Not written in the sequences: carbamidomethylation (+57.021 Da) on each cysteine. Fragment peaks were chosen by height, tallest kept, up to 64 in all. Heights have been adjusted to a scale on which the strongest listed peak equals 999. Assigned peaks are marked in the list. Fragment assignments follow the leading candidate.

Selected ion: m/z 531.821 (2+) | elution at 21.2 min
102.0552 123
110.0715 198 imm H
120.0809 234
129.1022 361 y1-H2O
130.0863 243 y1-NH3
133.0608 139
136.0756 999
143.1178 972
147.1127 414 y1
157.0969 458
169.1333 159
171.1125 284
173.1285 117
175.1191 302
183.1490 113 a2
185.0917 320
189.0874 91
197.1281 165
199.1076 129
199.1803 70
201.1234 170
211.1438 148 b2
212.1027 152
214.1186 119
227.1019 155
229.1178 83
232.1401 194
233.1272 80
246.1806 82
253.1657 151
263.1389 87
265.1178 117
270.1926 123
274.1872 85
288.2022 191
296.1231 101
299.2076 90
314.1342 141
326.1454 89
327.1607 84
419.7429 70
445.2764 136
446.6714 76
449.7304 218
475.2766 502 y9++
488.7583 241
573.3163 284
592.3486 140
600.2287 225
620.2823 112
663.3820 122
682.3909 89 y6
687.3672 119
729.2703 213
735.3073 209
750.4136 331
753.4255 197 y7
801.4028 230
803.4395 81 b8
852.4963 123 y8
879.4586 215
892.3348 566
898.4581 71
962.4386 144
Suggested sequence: LPVAHDGLLK, 99%
Modifications: none
Formula: C49H83N13O13
Explained intensity: 19%
Bond coverage: 6 of 9
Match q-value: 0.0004
Measured neutral mass: 1061.627 Da
Residues whose order the peaks leave open: H5-L8

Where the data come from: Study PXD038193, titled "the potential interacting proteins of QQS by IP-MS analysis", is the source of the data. The sample under study is from Arabidopsis thaliana. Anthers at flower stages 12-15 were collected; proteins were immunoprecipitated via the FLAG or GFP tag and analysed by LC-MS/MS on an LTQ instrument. Recorded for this sample: material: anthers; time: flower stage 12-15; genotype: wild type; extract: anti-FLAG immunoprecipitation. The sample was digested using trypsin. Instrument used: LTQ. Fragmentation used: HCD.